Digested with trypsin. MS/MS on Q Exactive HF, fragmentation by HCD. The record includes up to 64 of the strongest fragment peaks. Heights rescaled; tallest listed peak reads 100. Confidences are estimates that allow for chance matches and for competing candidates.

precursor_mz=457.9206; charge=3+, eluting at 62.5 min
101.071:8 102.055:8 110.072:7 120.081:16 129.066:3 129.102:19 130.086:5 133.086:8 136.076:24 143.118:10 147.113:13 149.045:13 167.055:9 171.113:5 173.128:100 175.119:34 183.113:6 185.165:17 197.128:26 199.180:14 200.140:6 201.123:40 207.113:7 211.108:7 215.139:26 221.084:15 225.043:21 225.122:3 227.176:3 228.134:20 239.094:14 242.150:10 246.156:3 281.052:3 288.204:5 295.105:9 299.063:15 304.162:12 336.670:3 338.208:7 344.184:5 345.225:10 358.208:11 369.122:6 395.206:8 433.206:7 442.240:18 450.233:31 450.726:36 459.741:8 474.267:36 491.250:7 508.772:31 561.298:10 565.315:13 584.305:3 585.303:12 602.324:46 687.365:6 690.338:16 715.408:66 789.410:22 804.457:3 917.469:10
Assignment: ELIVQVEKEER, very high
Chemical formula: C59H102N16O21
Monoisotopic mass: 1370.7405 Da
Precursor mass error: -0.4 ppm
Order taken from the database: E1-L2
Assignments: 175.12 = y1, 304.16 = y2, 433.21 = y3, 561.30 = y4, 690.34 = y5, 789.41 = y6, 395.21 = y6^2+, 917.47 = y7, 508.77 = y8^2+, 565.32 = y9^2+, 336.67 = y5-H2O^2+, 450.23 = y7-H2O^2+, 450.73 = y7-NH3^2+, 225.12 = b2-H2O, 338.21 = b3-H2O, 102.06 = a1, 215.14 = a2, 101.07 = immonium Q